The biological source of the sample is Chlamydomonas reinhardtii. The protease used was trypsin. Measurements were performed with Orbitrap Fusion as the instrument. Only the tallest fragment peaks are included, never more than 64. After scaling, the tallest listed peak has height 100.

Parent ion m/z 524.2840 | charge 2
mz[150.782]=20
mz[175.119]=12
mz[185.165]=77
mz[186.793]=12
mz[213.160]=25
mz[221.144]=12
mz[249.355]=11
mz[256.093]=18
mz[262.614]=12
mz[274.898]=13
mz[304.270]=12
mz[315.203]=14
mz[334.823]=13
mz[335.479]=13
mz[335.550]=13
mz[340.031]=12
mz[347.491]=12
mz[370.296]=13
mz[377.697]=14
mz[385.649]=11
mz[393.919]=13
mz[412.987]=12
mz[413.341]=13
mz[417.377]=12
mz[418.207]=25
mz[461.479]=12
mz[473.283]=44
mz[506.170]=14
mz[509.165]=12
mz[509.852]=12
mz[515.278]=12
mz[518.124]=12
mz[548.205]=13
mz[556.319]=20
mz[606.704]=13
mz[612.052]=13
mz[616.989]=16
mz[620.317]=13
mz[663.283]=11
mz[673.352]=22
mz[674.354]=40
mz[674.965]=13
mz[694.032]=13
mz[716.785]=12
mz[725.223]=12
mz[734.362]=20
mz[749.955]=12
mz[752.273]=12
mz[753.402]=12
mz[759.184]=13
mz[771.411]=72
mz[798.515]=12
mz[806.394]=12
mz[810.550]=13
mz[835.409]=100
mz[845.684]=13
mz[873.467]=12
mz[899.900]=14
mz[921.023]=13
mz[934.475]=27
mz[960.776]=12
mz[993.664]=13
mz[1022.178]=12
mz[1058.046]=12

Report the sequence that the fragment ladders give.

The precursor at m/z 524.2840, charge 2+, has a neutral mass of 1046.553 Da.

y series read C-terminus first; origin at water plus a proton (19.018):
y1 175.119: +156.101 = R
y? 473.283: +298.164 = a stretch of undetermined residues
y? 620.317: +147.034 = M(+15.99)
y? 734.362: +114.045 = N
y? 835.409: +101.047 = T
y? 934.475: +99.066 = V
How far from the last y ion to MH+? 113.09 = L/I

Result: LVTNM[+15.9949]<298.164>R, incomplete where a mass is shown. Mass does not tell L from I, so L stands for either.

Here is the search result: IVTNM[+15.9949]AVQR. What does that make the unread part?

- AVQ: calculated 298.164, observed 298.164
Total: 1046.554 Da calculated, 1046.553 Da from the precursor.

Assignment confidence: near certain
Ions assigned: 175.12: y1 | 473.28: y4 | 620.32: y5 | 734.36: y6 | 835.41: y7 | 418.21: y7(2+) | 934.48: y8 | 213.16: b2 | 556.32: y5-64 | 771.41: y7-64 | 185.17: a2 | 515.28: precursor-18(2+)